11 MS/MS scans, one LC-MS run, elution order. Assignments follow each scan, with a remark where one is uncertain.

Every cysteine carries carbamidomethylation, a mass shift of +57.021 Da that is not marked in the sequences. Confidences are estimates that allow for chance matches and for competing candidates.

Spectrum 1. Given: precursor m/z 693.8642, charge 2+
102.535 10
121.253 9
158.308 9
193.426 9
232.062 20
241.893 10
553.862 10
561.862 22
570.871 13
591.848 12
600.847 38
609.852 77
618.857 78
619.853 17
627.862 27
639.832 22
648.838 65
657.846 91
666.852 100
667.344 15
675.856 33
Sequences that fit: no confident match

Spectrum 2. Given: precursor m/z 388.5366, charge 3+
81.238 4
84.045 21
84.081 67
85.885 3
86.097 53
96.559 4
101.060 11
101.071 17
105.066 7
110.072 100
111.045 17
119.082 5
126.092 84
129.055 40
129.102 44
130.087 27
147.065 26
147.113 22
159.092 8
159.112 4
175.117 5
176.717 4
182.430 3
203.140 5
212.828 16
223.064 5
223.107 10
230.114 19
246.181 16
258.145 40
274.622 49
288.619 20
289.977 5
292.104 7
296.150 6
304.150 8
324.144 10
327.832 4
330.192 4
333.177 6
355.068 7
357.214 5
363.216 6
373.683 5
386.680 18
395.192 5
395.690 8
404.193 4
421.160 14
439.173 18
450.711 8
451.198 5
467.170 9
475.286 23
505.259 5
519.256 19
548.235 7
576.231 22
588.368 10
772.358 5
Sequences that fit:
1. HWDHLTQVK | 0.95
Peak identities: 84.045 immonium Q-NH3, 84.081 immonium K-NH3, 86.097 immonium L/I, 101.071 immonium Q, 110.072 immonium H, 129.102 y1-H2O, 130.087 y1-NH3, 147.113 y1, 159.092 immonium W, 230.114 int(TQ), 246.181 y2, 288.619 b4++, 296.150 a2, 324.144 b2, 357.214 y3-NH3, 363.216 y6++, 386.680 b6-H2O++, 395.690 b6++, 421.160 b3-H2O, 439.173 b3, 450.711 b7-H2O++, 451.198 b7-NH3++, 475.286 y4, 505.259 y8-NH3++, 548.235 a4, 576.231 b4, 588.368 y5, 772.358 b6-H2O

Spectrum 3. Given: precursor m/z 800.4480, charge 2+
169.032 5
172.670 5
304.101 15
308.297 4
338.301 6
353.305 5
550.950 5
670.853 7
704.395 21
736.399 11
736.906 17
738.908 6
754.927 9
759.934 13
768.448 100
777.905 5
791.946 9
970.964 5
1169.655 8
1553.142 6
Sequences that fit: unidentified

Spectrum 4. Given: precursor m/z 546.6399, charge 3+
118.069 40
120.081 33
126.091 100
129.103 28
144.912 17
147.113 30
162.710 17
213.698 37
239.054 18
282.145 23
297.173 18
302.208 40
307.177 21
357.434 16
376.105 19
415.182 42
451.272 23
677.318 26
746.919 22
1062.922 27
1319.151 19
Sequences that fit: unidentified

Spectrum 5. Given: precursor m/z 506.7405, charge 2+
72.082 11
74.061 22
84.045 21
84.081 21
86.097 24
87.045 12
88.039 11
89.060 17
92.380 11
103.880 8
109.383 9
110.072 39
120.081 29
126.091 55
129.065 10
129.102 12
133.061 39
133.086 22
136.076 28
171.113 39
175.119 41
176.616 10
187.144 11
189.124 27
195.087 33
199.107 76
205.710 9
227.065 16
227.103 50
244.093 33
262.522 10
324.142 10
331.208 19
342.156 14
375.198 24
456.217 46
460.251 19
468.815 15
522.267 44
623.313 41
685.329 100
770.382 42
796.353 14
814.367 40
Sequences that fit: no confident match

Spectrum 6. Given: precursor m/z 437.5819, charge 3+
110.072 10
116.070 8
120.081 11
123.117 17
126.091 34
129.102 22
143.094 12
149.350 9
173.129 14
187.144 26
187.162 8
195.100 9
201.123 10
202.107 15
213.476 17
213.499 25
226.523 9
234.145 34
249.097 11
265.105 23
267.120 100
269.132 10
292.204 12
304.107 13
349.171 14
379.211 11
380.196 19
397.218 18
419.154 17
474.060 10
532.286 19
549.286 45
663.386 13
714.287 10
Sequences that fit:
1. EHIK[Acetyl]LVSIDSK | 0.85
Peak identities: 110.072 immonium H, 126.091 immonium K(ac)-NH3, 129.102 y1-H2O, 234.145 y2, 249.097 b2-H2O, 349.171 y3, 380.196 b3, 532.286 b4-H2O, 549.286 y5, 663.386 b5

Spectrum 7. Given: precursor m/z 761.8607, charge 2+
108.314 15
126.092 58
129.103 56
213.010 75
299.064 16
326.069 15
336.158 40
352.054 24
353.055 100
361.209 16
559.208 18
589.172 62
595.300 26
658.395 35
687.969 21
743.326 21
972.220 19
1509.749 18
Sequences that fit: none found

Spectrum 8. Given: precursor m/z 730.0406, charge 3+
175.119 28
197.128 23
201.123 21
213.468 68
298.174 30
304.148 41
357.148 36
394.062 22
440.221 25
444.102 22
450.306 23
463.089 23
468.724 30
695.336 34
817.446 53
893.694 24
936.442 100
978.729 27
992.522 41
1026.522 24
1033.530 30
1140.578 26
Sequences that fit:
1. RPTPQDSPIFLPVDDTSFR | 0.90
Peak identities: 175.119 y1, 298.174 int(SPI), 304.148 y5-H2O++, 440.221 b8++, 468.724 y8++, 695.336 b6, 936.442 y8, 992.522 b9

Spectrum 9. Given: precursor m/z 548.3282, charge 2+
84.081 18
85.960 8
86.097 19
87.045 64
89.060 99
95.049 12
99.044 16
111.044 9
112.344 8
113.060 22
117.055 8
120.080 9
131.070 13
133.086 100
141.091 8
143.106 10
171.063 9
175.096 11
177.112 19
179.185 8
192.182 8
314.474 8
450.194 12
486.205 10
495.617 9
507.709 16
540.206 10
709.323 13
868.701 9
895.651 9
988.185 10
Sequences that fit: no confident match

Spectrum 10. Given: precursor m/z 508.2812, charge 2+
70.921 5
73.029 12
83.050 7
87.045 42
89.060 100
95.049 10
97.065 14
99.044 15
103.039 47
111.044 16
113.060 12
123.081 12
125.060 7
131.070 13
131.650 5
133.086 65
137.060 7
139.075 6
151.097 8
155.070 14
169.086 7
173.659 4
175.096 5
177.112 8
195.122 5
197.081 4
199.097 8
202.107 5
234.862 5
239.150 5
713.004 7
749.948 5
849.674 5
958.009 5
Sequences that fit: unidentified

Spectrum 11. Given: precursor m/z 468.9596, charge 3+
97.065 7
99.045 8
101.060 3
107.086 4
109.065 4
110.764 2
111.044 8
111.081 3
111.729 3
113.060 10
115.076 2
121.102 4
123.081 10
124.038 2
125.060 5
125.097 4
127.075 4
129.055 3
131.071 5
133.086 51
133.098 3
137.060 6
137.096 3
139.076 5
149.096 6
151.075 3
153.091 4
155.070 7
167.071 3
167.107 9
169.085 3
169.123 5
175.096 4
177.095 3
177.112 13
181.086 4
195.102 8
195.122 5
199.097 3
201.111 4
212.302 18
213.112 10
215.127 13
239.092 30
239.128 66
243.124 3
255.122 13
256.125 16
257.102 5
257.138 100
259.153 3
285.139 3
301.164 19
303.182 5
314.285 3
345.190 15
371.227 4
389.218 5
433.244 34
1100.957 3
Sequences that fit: no confident match

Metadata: Organism: Homo sapiens. Conditions of this sample: strain: SGBS; material: differentiating adipocytes (cells); treatment: adipogenic differentiation; extract: acetyl-lysine immunoaffinity enriched peptides. Peptides were generated by digestion with trypsin. Acquisition instrument: Q Exactive HF.